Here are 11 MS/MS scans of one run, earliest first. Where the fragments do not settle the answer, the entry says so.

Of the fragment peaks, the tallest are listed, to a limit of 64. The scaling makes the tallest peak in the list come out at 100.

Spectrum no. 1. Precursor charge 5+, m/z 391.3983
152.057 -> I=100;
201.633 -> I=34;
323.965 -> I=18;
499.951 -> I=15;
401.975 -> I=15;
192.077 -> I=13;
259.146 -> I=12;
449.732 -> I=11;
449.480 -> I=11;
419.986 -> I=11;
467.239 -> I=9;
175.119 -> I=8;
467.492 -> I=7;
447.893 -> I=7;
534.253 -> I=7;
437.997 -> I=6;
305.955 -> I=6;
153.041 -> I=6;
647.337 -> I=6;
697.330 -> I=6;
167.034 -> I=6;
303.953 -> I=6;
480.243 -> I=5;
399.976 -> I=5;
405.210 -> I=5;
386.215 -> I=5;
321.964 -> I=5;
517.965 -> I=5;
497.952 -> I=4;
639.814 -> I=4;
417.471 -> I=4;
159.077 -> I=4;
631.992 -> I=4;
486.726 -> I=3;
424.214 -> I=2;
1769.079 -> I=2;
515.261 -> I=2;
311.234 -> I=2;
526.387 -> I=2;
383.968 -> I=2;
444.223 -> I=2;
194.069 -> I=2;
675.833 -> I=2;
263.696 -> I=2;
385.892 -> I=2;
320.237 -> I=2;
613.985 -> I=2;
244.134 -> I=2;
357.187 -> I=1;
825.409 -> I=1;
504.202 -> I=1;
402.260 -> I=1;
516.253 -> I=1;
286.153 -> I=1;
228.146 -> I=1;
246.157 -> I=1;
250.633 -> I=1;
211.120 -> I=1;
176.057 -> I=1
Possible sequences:
  SAERAPAAARPEGGDN[Deamidated]ARR, probability 99%
Modifications: deamidation on N16
Calculated mass: 1951.9572 Da
Bond coverage: 9 of 18
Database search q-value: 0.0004
Observed mass: 1951.955 Da
Interpreted peaks: y1 (175.119), y3 (402.260), y3^2 (201.633), y4^2 (259.146), y9^2 (486.726), y12^3 (424.214), y13^3 (447.893), y14^3 (480.243), b2 (159.077), b4 (444.223), b5 (515.261), y4-NH3^2 (250.633), int AER (357.187)

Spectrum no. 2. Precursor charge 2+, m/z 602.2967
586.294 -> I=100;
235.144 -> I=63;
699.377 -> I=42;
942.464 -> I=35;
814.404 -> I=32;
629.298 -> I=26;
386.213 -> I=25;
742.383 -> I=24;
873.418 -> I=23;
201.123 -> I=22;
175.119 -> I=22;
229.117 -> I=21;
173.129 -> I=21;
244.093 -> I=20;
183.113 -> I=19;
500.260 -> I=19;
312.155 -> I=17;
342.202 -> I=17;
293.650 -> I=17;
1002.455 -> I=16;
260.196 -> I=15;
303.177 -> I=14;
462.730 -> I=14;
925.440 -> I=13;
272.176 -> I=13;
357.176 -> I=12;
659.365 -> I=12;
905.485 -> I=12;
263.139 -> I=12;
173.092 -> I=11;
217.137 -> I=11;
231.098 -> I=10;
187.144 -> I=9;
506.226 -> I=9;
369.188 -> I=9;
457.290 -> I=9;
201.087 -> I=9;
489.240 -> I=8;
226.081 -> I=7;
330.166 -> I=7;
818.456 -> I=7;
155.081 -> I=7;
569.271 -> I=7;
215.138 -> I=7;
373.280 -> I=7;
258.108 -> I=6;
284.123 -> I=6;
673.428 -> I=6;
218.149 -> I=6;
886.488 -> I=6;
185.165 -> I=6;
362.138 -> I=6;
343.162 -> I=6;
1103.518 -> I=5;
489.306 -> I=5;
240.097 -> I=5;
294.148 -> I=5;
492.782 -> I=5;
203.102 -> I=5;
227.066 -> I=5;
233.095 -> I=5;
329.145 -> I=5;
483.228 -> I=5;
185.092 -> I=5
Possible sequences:
  VTEMLENPGGR via the M+1 peak, probability 99%
Modifications: none
Calculated mass: 1201.5761 Da
Bond coverage: 8 of 10
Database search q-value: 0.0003
Observed mass: 1202.579 Da (M+1 peak)
Interpreted peaks: y1 (175.119), y4 (386.213), y5 (500.260), y6 (629.298), y7 (742.383), y8 (873.418), y9 (1002.455), y10 (1103.518), b2 (201.123), b3 (330.166), y4-NH3 (369.188), y5-NH3 (483.228), b2-H2O (183.113), b3-H2O (312.155), a2 (173.129), int LEN (357.176), int TEM (362.138)

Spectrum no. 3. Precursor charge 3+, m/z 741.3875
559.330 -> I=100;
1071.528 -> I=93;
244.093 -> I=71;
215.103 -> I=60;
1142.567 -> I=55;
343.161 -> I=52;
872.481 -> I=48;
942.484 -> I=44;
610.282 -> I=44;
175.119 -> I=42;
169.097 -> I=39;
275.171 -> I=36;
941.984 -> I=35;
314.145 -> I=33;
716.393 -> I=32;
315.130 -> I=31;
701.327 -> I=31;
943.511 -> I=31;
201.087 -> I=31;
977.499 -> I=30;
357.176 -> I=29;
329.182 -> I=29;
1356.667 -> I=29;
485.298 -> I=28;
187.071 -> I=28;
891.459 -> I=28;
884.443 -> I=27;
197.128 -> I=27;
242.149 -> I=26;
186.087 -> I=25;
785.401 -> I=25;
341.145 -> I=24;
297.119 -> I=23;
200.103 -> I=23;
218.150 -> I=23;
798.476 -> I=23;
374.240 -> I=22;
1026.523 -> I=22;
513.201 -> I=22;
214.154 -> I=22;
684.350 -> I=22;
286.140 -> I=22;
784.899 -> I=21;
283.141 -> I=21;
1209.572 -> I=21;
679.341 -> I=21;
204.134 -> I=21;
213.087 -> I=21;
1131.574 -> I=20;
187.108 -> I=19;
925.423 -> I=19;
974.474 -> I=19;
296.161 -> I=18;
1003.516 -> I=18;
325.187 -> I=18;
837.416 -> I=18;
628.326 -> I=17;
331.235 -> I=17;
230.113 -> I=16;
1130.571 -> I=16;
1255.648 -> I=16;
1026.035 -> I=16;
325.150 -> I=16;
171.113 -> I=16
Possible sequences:
  GLPATGQDLITGRHEC[Carbamidomethyl]LNLR via the M+1 peak, probability 90%
Modifications: carbamidomethylation on C16
Calculated mass: 2220.1433 Da
Bond coverage: 6 of 19
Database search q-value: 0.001
Observed mass: 2221.141 Da (M+1 peak)
Interpreted peaks: y1 (175.119), y10 (1255.648), y10^2 (628.326), y15^2 (891.459), y16^2 (941.984), y17^2 (977.499), y18^2 (1026.035), y18^3 (684.350), b2 (171.113), y16^2+i (942.484)

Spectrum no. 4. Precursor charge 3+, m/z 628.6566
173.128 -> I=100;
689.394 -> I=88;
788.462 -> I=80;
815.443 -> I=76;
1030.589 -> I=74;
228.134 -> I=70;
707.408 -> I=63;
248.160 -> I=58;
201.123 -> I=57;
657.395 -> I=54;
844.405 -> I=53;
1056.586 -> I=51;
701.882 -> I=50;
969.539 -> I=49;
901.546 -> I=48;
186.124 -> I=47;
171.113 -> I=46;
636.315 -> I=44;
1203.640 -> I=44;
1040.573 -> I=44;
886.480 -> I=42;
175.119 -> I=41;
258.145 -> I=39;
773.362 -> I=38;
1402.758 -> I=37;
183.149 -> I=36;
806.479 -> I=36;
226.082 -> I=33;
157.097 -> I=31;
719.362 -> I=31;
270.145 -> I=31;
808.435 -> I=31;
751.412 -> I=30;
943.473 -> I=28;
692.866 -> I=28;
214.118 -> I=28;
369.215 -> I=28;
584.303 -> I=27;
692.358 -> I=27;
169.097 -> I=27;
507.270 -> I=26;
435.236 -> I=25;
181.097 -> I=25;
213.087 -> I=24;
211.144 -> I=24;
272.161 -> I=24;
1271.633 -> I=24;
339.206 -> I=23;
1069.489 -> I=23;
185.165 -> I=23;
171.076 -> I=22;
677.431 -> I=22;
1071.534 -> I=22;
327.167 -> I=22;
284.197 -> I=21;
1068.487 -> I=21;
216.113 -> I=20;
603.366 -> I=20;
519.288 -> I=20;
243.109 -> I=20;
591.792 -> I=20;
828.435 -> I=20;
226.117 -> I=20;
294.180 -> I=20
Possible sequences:
  MPTAVLAQQVAHEFGQR via the M+1 peak, probability 90%
Modifications: none
Calculated mass: 1881.9520 Da
Bond coverage: 8 of 16
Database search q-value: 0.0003
Observed mass: 1882.948 Da (M+1 peak)
Interpreted peaks: y1 (175.119), y4 (507.270), y5 (636.315), y6 (773.362), y7 (844.405), y8 (943.473), y9 (1071.534), y12^2 (692.358), y10-NH3^2 (591.792), y12^2+i (692.866)

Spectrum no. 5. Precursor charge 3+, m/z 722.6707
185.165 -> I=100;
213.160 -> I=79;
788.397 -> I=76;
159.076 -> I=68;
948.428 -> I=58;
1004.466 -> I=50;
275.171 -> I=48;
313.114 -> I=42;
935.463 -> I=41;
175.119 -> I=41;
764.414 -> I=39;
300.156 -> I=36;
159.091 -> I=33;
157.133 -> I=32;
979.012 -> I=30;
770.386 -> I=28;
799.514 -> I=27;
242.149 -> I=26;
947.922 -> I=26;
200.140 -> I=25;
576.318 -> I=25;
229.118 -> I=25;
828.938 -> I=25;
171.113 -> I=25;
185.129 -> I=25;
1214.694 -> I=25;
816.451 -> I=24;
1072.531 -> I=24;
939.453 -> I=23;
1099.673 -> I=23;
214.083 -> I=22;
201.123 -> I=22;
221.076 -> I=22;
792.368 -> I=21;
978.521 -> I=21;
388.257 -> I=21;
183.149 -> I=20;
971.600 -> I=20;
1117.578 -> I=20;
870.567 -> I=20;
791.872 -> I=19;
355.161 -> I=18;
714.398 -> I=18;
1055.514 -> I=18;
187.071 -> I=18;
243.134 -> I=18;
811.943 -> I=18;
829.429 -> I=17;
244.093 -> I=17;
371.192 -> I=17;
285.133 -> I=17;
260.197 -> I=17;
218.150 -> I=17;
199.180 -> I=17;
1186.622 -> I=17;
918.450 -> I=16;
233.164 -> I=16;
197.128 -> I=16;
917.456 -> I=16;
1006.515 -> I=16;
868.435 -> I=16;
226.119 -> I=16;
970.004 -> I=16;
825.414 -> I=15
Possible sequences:
  SAID[Dehydrated]SGAFDTFHFPDGMIGAK, probability 70%
  SAIDS[Dehydrated]GAFDTFHFPDGMIGAK, probability 10%
  SAIDSGAFD[Dehydrated]TFHFPDGMIGAK, probability 5%
Too few site-determining ions to place the modification firmly.
Observed mass: 2164.990 Da
Interpreted peaks (first sequence): y2 (218.150), y3 (275.171), y4 (388.257), y6 (576.318), y8 (788.397), y9 (935.463), y10 (1072.531), y14^2 (791.872), y18^2 (947.922), y19^2 (1004.466), b2 (159.076), y2-H2O (200.140), y2-NH3 (201.123), y8-H2O (770.386), y9-H2O (917.456), int IGA (242.149), int D[Dehydrated]SGA (313.114), int ID[Dehydrated]SG (355.161), y14^2+i (792.368), y18^2+i (948.428)

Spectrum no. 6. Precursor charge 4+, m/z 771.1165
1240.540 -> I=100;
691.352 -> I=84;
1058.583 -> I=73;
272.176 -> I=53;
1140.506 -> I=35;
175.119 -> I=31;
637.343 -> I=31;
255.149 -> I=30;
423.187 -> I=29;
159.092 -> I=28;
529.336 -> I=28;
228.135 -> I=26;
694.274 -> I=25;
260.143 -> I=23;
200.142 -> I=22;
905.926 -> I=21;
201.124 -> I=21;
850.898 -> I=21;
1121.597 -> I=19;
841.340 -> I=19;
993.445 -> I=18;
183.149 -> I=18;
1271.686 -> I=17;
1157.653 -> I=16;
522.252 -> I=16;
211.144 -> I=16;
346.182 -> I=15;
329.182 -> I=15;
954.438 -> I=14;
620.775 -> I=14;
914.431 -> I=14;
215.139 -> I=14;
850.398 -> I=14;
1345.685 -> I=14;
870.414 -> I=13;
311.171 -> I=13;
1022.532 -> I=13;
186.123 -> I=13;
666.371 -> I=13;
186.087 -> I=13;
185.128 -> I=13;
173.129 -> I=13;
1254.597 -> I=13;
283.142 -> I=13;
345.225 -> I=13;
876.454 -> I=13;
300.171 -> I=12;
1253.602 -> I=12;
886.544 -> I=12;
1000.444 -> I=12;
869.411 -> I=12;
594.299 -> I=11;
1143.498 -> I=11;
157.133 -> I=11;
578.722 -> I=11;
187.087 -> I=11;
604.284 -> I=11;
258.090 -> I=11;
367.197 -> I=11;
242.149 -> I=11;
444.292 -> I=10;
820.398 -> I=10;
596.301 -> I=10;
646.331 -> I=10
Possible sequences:
  WLPTHADGDFIQSLMKPC[Carbamidomethyl]YEPGQYAR via the M+1 peak, probability 90%
Modifications: carbamidomethylation on C18
Calculated mass: 3079.4320 Da
Bond coverage: 11 of 25
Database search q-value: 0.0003
Observed mass: 3080.437 Da (M+1 peak)
Interpreted peaks: y1 (175.119), y5 (594.299), y6 (691.352), y6^2 (346.182), y7 (820.398), y9 (1143.498), y10 (1240.540), y10^2 (620.775), y14^2 (850.398), y15^2 (914.431), b2 (300.171), b9 (993.445), b10 (1140.506), b11 (1253.602), y15-NH3^2 (905.926), a2 (272.176), int PGQ (283.142), int IQS-H2O (311.171), int IQS (329.182), immonium W (159.092), y14^2+i (850.898), b11+i (1254.597)

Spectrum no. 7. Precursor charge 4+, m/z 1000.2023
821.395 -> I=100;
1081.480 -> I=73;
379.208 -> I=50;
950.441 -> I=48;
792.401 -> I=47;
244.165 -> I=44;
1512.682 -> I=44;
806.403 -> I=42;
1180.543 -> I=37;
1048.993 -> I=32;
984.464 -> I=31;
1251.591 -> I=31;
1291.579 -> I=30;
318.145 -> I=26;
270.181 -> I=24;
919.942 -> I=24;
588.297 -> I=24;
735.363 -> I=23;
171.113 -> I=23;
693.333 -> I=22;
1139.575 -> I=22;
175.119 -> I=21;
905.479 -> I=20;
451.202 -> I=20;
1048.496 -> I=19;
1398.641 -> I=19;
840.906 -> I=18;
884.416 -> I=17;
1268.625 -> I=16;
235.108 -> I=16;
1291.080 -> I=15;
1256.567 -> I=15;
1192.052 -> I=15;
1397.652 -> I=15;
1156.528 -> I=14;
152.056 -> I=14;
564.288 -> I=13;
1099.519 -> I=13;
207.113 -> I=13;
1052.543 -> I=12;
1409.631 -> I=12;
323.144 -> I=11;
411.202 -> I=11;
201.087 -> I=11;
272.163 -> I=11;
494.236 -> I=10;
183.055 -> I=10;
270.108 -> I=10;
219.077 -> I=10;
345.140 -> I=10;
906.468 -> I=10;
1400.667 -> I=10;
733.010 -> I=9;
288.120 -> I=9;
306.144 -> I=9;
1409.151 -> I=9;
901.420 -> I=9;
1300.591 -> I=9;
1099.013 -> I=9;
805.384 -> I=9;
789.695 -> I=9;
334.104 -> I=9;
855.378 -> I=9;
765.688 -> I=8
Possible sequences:
  AGGHQIEVPFTSGRGDASAEQTDAESFAVMEPVMDGFR via the M+1 peak, probability 75%
Observed mass: 3996.780 Da (M+1 peak)
Interpreted peaks: y1 (175.119), y3 (379.208), y4 (494.236), y7 (821.395), y7^2 (411.202), y8 (950.441), y9 (1081.480), y10 (1180.543), y11 (1251.591), y12 (1398.641), b4 (323.144), b5 (451.202), b6 (564.288), b7 (693.333), b8 (792.401), b16^2 (805.384), b17^2 (840.906), b18^2 (884.416), b19^2 (919.942), b20^2 (984.464), b21^2 (1048.496), b22^2 (1099.013), b22^3 (733.010), b23^2 (1156.528), b24^2 (1192.052), b25^2 (1256.567), b28^2 (1409.151), b26-H2O^2 (1291.080), b26-NH3^2 (1291.579), int AV (171.113), int AE (201.087), int SF-CO (207.113), int SF (235.108), int SAE-H2O (270.108), int SAE (288.120), int SFA (306.144), int QTD (345.140), b21^2+i (1048.993), b22^2+i (1099.519)

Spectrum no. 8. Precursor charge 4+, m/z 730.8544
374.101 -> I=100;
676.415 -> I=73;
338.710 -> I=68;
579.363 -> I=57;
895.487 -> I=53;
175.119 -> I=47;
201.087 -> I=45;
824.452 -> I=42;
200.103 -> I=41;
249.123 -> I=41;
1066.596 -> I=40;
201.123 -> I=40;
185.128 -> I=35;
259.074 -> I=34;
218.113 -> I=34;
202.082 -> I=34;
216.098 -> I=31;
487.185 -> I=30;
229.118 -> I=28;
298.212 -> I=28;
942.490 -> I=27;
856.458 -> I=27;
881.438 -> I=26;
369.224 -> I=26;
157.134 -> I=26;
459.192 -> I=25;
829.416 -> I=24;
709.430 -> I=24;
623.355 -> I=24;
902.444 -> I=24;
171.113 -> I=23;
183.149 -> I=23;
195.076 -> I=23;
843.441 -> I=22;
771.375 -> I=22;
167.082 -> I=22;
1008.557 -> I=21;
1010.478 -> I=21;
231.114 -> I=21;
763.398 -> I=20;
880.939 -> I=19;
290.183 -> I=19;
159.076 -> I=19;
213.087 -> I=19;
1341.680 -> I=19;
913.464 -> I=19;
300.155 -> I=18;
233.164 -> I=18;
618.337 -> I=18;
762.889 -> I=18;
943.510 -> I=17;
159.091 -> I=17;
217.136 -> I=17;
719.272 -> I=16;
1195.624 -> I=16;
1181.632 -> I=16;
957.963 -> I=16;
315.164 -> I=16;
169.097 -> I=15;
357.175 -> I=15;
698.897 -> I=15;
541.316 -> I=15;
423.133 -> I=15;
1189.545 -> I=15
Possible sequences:
  EM[Oxidation]DLFSNLRPAQC[Carbamidomethyl]FDALADFSSLKK via the M+1 peak, probability 75%
  EM[Oxidation]DLFSN[Deamidated]LRPAQC[Carbamidomethyl]FDALADFSSLKK, probability 10%
Deamidation and a 13C precursor both add about 1 Da.
Observed mass: 2919.388 Da (M+1 peak)
Interpreted peaks (first sequence): y6 (709.430), y7 (824.452), y8 (895.487), y9 (1008.557), y12 (1341.680), y22^3 (843.441), b2-CH4SO (213.087), b2-H2O (259.074), b3-H2O (374.101), b4-H2O (487.185)

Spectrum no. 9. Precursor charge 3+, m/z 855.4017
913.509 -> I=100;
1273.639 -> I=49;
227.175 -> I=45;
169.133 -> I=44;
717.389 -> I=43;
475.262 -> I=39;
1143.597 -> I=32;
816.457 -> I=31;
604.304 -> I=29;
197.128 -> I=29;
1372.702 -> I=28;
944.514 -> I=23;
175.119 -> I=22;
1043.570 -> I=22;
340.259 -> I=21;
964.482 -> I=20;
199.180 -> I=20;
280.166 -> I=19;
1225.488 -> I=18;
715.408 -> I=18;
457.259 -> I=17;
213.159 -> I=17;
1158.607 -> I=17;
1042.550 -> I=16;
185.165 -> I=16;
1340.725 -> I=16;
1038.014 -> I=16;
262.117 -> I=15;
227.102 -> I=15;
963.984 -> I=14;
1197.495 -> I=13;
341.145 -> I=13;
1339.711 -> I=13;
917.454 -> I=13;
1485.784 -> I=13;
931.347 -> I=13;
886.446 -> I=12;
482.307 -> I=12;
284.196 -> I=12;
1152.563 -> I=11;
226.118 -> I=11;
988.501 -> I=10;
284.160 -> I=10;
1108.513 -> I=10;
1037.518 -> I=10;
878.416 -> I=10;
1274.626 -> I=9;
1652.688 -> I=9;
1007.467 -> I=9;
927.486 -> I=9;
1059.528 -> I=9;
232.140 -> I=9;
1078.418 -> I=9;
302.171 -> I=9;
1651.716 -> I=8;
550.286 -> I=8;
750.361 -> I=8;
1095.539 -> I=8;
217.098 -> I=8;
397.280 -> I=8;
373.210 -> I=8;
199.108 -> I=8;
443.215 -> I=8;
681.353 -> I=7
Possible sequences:
  FNNDFGVDFFPVTEPVIEGAATR and a sodium ion in place of a proton (+21.982 Da), position not fixed by the fragments, probability 90%
Observed mass: 2563.183 Da
Interpreted peaks: y1 (175.119), y5 (475.262), y6 (604.304), y7 (717.389), y8 (816.457), y9 (913.509), y9^2 (457.259), y10 (1042.550), y11 (1143.597), y13 (1339.711), y18^2 (963.984), y19^2 (1037.518), b2 (262.117), b8 (931.347), b9 (1078.418), b10 (1225.488), b14 (1651.716), a10 (1197.495), y18^2+i (964.482), y19^2+i (1038.014), y13+i (1340.725)

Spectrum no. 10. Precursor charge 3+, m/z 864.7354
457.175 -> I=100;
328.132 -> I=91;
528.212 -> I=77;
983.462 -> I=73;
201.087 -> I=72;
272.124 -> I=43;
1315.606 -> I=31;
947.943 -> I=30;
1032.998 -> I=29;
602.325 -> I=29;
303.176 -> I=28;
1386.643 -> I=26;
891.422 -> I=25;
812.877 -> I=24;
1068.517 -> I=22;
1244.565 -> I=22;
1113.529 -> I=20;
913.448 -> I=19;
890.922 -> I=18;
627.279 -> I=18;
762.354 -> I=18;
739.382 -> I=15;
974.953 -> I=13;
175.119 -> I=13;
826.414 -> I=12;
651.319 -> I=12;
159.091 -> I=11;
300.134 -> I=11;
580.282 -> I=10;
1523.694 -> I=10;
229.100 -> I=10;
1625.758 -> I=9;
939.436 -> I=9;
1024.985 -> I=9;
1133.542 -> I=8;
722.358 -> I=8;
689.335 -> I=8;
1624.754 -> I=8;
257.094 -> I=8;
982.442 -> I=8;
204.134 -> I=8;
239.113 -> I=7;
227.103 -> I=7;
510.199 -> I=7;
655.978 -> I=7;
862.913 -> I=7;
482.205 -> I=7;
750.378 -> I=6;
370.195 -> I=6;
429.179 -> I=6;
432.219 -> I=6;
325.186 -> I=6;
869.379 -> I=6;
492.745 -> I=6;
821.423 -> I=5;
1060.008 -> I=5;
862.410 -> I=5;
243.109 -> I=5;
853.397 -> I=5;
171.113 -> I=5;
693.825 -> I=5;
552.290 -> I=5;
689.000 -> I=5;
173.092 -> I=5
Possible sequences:
  C[Pyro-carbamidomethyl]LAEAVANGVTHAAMEASSHGLEQR, probability 75%
Observed mass: 2591.184 Da
Interpreted peaks: y1 (175.119), y2 (303.176), y3 (432.219), y5 (602.325), y6 (739.382), y6^2 (370.195), y7 (826.414), y8 (913.448), y9^2 (492.745), y10 (1113.529), y11 (1244.565), y12 (1315.606), y13 (1386.643), y13^2 (693.825), y14 (1523.694), y14^2 (762.354), y15 (1624.754), y15^2 (812.877), y16^2 (862.410), y17^2 (890.922), y18^2 (947.943), y19^2 (983.462), y20^2 (1032.998), y21^2 (1068.517), b2 (257.094), b3 (328.132), b4 (457.175), b5 (528.212), b6 (627.279), b9 (869.379), y6-NH3 (722.358), y18-NH3^2 (939.436), y19-NH3^2 (974.953), y21-NH3^2 (1060.008), b5-H2O (510.199), a2 (229.100), a3 (300.134), a4 (429.179), int AV (171.113), int AE-CO (173.092), int AE (201.087), int TH (239.113), int ANG (243.109), int AEA (272.124), y16^2+i (862.913), y17^2+i (891.422), y15+i (1625.758)

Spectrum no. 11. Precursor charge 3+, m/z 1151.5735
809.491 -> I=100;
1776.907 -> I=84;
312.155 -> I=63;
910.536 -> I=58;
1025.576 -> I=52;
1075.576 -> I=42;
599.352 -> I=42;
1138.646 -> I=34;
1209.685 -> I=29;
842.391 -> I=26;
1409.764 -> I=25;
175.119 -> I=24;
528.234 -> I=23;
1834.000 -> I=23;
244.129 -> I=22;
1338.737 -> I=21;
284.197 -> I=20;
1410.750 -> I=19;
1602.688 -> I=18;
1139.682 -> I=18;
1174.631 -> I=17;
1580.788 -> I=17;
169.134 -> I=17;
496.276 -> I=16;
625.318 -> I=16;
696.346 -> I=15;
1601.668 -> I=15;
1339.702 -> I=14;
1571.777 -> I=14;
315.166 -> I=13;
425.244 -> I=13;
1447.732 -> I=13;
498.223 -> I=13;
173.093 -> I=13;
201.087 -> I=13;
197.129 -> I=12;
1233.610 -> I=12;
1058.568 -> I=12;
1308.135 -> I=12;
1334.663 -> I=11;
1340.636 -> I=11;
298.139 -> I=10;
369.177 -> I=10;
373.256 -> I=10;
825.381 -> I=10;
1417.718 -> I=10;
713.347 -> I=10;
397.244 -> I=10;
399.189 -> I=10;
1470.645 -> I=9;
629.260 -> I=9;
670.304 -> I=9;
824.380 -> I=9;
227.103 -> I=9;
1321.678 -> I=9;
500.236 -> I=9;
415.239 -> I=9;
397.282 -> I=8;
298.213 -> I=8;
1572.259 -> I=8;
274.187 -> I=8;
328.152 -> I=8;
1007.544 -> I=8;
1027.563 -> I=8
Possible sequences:
  TAAAPTEAEPAEAEMM[Oxidation]PVDIAEALDTPLPEVVR via the M+2 peak, probability 80%
  TAAAPTEAEPAEAEM[Oxidation]MPVDIAEALDTPLPEVVR via the M+2 peak, probability 5%
Too few site-determining ions to place the modification firmly.
Observed mass: 3451.699 Da (M+2 peak)
Interpreted peaks (first sequence): y1 (175.119), y2 (274.187), y3 (373.256), y5 (599.352), y7 (809.491), y8 (910.536), y10 (1138.646), y11 (1209.685), y12 (1338.737), y13 (1409.764), y17 (1834.000), b2 (173.093), b3 (244.129), b4 (315.166), b8 (713.347), b9 (842.391), b15 (1470.645), b9-H2O (824.380), int PV-CO (169.134), int PV (197.129), int EA (201.087), int EP (227.103), int AEP (298.139), int PVD (312.155), int PTE (328.152), int AEPA (369.177), int APTE (399.189), int PVDIA (496.276), int PAEAE (498.223), int PTEAE (528.234), int PVDIAE (625.318), int PAEAEM (629.260), b9-H2O+i (825.381)

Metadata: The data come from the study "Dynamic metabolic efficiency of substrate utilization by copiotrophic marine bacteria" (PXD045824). Species listed for the study: Alteromonas macleodii and Ruegeria pomeroyi DSS-3. Conditions of this sample: strain: DSS-3; material: cells; medium: glucose + acetate. Digest: trypsin. The data come from Orbitrap Fusion.